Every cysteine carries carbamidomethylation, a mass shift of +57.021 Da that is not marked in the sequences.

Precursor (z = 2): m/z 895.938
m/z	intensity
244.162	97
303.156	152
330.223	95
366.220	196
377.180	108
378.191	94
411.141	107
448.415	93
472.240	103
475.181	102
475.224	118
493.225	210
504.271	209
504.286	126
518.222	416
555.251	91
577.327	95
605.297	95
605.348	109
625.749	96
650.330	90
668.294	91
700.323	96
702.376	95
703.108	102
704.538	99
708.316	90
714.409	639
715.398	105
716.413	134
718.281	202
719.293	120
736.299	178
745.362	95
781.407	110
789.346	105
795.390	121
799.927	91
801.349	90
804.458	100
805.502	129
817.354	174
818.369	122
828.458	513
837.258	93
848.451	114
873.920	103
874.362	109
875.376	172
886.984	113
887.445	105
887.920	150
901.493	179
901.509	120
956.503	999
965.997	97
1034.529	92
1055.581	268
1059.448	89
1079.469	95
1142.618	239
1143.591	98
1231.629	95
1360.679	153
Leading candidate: AMVESMSVGANPLDITR (prob. 99%)
Modifications: none | Molecular formula: C74H127N21O26S2 | Monoisotopic mass: 1789.8703 Da | Share of listed intensity explained: 44% | Backbone bonds with an ion: 9 of 16 | Precursor neutral mass: 1789.861 Da | Order taken from the database: A1-V3, G9-A10, P12-L13, D14-R17
Assigned peaks:
m/z 504.271: y4
m/z 714.409: y6 +PL
m/z 828.458: y7 +N
m/z 956.503: y9 +GA
m/z 1055.581: y10 +V
m/z 1142.618: y11 +S
m/z 1360.679: y13 +SM
m/z 745.362: y14^2+ +E
m/z 518.222: b5
m/z 736.299: b7 +MS
m/z 718.281: b7-H2O
m/z 817.354: b8-H2O
m/z 874.362: b9-H2O
m/z 1059.448: b11-H2O
m/z 887.445: parent-NH3^2+

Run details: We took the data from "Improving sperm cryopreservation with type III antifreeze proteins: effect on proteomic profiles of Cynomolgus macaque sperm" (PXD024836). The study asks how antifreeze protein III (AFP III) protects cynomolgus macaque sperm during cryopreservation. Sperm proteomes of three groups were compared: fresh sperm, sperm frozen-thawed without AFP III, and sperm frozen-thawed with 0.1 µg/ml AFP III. The peptides result from digestion with trypsin. What were the spectra measured on? timsTOF Pro.